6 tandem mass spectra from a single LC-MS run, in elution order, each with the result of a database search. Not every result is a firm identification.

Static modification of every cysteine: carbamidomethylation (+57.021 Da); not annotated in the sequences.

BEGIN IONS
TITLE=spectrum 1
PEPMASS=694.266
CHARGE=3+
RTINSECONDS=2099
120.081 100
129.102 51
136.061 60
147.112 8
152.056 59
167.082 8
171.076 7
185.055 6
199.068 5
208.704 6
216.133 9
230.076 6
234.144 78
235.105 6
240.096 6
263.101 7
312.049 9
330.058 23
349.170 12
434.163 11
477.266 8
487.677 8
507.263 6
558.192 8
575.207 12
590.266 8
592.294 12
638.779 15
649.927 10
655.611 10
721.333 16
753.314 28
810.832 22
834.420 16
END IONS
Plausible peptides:
  QSFDDNDS(ph)EELEDKDSK, very likely, 95%
Modified residues: phosphorylation on S8
Fragment ions: 120.08 immonium F, 129.10 y1-H2O, 147.11 y1, 199.07 b2-NH3, 216.13 y2-H2O, 230.08 internal-DN, 234.14 y2, 235.11 internal-SF, 263.10 internal-FD, 349.17 y3, 477.27 y4, 575.21 b5-H2O, 592.29 y5, 638.78 y11-H3PO4++, 721.33 y6, 753.31 y13-H3PO4++, 810.83 y14-H3PO4++, 834.42 y7

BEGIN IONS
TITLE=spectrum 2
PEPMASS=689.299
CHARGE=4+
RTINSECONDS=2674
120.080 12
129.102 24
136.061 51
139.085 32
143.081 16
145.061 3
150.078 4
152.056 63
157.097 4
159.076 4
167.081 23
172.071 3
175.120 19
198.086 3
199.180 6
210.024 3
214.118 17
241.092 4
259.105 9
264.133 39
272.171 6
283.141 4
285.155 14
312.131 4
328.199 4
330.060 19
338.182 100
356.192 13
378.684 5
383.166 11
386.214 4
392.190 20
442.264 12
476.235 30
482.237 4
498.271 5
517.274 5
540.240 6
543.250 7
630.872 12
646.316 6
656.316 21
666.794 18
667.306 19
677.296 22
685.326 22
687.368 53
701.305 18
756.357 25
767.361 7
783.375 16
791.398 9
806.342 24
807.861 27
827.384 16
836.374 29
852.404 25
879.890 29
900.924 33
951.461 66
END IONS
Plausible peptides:
  GGGSAAAAAAAAASGGGVS(ph)PDNSIEHSDYR, near certain, 98%
Modified residues: phosphorylation on S19
Fragment ions: 172.07 b3, 175.12 y1, 214.12 internal-AAA, 241.09 b4-H2O, 259.11 b4, 285.16 internal-AAAA, 312.13 b5-H2O, 338.18 y2, 383.17 b6-H2O, 540.24 y4, 543.25 b8, 666.79 y11++, 667.31 b10-H2O, 677.30 y5, 685.33 b10, 701.31 y12-H3PO4++, 756.36 b11, 806.34 y6, 807.86 y15-H3PO4++, 836.37 y16-H3PO4++, 879.89 y17-H3PO4++

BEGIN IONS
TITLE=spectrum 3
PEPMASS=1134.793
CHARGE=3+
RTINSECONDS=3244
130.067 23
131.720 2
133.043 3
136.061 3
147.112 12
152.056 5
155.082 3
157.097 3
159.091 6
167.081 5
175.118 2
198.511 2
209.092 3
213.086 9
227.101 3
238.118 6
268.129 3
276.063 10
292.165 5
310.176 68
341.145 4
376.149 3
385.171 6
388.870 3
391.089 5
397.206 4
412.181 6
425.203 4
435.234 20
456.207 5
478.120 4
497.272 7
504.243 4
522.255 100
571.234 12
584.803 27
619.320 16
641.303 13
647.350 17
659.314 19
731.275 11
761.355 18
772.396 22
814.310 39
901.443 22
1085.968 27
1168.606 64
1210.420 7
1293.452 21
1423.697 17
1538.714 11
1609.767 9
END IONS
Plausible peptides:
  CDDSPRT(ph)PSNTPSAEADWS(ph)PGLELHPDYK, very likely, 90%
Modified residues: phosphorylation on T7 and phosphorylation on S19 | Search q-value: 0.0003
Fragment ions: 133.04 a1, 147.11 y1, 155.08 internal-PG, 159.09 immonium W, 213.09 internal-PD, 276.06 b2, 292.17 y2-H2O, 310.18 y2, 376.15 internal-PDY, 385.17 internal-PSAE, 391.09 b3, 397.21 internal-PGLE, 425.20 y3, 456.21 internal-PSAEA, 478.12 b4, 504.24 y4-H2O, 522.26 y4, 571.23 internal-PSAEAD, 584.80 y10++, 619.32 y11-H3PO4++, 641.30 y5-H2O, 647.35 internal-PGLELH, 659.31 y5, 731.28 b6, 772.40 y6, 814.31 b7-H3PO4, 901.44 y7, 1168.61 y10, 1210.42 b10, 1293.45 b11-H2O, 1423.70 y12-H3PO4, 1538.71 y13-H3PO4, 1609.77 y14-H3PO4

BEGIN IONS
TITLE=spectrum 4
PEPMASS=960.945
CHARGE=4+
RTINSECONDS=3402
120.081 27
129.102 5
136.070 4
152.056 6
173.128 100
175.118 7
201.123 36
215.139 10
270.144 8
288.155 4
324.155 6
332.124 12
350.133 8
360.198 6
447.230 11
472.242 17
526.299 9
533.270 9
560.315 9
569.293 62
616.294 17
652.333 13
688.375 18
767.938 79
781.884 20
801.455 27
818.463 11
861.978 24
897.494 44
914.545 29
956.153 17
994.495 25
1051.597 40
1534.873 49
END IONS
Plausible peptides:
  TVSSDGCST(ph)PSREEGGCSLASTPATTLHLLQLSGQR, long shot, 35%
  TVSSDGCS(ph)TPSREEGGCSLASTPATTLHLLQLSGQR, long shot, 15%
  TVSSDGCSTPS(ph)REEGGCSLASTPATTLHLLQLSGQR, long shot, 15%
  TVSS(ph)DGCSTPSREEGGCSLASTPATTLHLLQLSGQR, long shot, 10%
Fragment ions under the best match: 173.13 a2, 175.12 y1, 201.12 b2, 215.14 internal-TL, 270.14 b3-H2O, 288.16 b3, 360.20 y3, 447.23 y4, 526.30 y9++, 560.32 y5, 688.38 y6, 767.94 y14++, 801.46 y7, 818.46 y15++, 861.98 y16++, 897.49 y17++, 914.55 y8, 956.15 y27+++, 1051.60 y9, 1534.87 y14

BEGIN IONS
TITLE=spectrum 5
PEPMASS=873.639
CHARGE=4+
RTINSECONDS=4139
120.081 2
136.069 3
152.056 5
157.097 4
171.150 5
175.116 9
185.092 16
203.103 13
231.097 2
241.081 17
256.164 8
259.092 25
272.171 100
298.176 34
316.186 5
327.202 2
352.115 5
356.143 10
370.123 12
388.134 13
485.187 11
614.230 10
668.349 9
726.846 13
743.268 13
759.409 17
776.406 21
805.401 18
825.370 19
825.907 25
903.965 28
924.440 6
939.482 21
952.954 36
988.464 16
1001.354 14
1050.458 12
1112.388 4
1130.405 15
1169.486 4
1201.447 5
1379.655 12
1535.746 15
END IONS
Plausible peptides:
  TTIPEEEEEEEEAAGVVVEEELFHQQGT(ph)PR, very likely, 90%
Modified residues: phosphorylation on T28 | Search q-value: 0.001
Fragment ions: 120.08 immonium F, 157.10 internal-GV, 175.12 y1, 185.09 b2-H2O, 203.10 b2, 231.10 internal-EE-CO, 241.08 internal-EE-H2O, 256.16 internal-GVV, 259.09 internal-EE, 272.17 y2, 298.18 b3-H2O, 316.19 b3, 327.20 internal-AGVV, 356.14 internal-PEE, 370.12 internal-EEE-H2O, 388.13 internal-EEE, 485.19 internal-PEEE, 614.23 internal-PEEEE, 668.35 y6-H3PO4, 726.85 y12-H3PO4++, 743.27 internal-PEEEEE, 805.40 y7-H3PO4, 825.37 y13++, 825.91 y14-H3PO4++, 903.97 y16-H3PO4++, 924.44 y15++, 939.48 y17-H3PO4++, 952.95 y16++, 988.46 y17++, 1050.46 y8, 1169.49 b10-H2O

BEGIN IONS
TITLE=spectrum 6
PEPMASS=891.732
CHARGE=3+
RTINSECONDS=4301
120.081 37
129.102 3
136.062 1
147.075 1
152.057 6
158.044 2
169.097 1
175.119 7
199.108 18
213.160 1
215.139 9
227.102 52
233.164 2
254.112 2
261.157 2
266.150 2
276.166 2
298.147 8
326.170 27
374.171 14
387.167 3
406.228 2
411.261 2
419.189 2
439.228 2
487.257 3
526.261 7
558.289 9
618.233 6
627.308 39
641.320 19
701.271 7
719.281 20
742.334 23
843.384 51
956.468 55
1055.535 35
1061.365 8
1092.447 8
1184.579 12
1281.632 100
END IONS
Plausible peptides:
  TSTFCGT(ph)PEFLAPEVLTDTSYTR, toss-up, 55%
  TS(ph)TFCGTPEFLAPEVLTDTSYTR, long shot, 20%
  TST(ph)FCGTPEFLAPEVLTDTSYTR, long shot, 10%
  T(ph)STFCGTPEFLAPEVLTDTSYTR, long shot, 5%
Fragment ions under the best match: 120.08 immonium F, 169.10 internal-AP, 175.12 y1, 199.11 internal-PE-CO, 213.16 internal-VL, 215.14 internal-LT, 227.10 internal-PE, 233.16 internal-FL-CO, 261.16 internal-FL, 276.17 y2, 326.17 internal-PEV, 374.17 internal-PEF, 419.19 b4-H2O, 439.23 y3, 487.26 internal-PEFL, 526.26 y4, 558.29 internal-PEFLA, 627.31 y5, 641.32 y11++, 742.33 y6, 843.38 y7, 956.47 y8, 1055.54 y9, 1061.37 b9, 1184.58 y10, 1281.63 y11

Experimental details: This sample is of Homo sapiens origin. Conditions of this sample: material: cancer cell line. Proteins were subjected to digestion with trypsin. Data acquired on Q Exactive Plus.